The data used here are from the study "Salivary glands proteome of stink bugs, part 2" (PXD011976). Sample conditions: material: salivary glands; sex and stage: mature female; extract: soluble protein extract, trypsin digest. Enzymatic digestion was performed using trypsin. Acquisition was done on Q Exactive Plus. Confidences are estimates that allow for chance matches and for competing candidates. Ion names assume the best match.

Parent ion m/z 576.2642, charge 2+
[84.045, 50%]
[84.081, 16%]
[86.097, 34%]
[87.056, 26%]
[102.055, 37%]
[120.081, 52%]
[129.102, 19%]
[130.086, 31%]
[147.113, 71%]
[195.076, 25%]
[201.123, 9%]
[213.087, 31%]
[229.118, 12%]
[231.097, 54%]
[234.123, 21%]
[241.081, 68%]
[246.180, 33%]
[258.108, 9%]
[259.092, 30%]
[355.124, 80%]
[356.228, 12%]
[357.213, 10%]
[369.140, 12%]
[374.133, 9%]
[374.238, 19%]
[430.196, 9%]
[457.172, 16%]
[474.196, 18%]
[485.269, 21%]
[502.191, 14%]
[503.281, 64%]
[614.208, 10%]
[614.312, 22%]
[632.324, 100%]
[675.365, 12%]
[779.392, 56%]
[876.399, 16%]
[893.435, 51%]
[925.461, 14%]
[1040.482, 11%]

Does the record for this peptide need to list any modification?
Nope.

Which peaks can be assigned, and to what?
y1 +K	147.113
y2 +V	246.180
y3 +Q	374.238
y4 +E	503.281
y5 +E	632.324
y6 +F	779.392
y7 +N	893.435
b2 +EE	259.092
y1-H2O	129.102
y1-NH3	130.086
y3-H2O	356.228
y3-NH3	357.213
y4-H2O	485.269
y5-H2O	614.312
b2-H2O	241.081
b3-H2O	355.124
b4-H2O	502.191
a1	102.055
a2	231.097
internal EQ	258.108
immonium E-H2O	84.045
immonium K-NH3	84.081
immonium N	87.056
immonium F	120.081

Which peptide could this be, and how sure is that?
EENFEEQVK
Estimated confidence: near certain

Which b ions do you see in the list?
b2.

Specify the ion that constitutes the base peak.
At m/z 632.324 the ion is y5, which denotes the last 5 residues (EEQVK), charge 1+.

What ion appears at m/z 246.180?
The m/z 246.180 peak is y2, meaning the last 2 residues (VK), charge 1+.

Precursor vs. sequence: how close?
theoretical_mz=576.2644; error=-0.3 ppm.